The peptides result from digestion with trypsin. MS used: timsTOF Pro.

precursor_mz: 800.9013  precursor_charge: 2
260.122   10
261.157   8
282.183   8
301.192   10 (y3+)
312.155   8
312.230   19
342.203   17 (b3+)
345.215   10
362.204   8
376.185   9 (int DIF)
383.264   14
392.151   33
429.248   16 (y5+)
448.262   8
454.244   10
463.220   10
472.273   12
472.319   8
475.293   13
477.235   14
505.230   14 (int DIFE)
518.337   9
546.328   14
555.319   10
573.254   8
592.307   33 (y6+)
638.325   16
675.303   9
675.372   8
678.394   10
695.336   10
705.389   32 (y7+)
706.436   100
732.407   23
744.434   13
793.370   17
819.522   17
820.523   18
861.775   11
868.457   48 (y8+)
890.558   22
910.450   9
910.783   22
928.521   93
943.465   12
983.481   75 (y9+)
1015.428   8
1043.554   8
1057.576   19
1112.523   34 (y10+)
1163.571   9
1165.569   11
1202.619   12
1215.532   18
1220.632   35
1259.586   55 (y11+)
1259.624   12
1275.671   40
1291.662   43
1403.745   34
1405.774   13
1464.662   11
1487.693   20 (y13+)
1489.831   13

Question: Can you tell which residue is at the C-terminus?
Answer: Lysine [K].

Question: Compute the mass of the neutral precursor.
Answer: 1599.788 Da [(m/z − 1.00728) × 2].

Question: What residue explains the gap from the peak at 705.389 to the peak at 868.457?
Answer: The peaks are 163.068 apart, matching tyrosine (Y) with residue mass 163.063.

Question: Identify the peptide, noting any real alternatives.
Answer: IDIFEDYIYGAGPK
Confidence: confident
Alternative assignments: n/a

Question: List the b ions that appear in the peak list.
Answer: b3.

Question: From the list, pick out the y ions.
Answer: y3, y5, y6, y7, y8, y9, y10, y11 and y13.

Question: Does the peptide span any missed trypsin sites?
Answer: Missed sites: 0.

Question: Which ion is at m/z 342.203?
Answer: The m/z 342.203 peak is b3+, meaning the first 3 residues (IDI), charge 1+.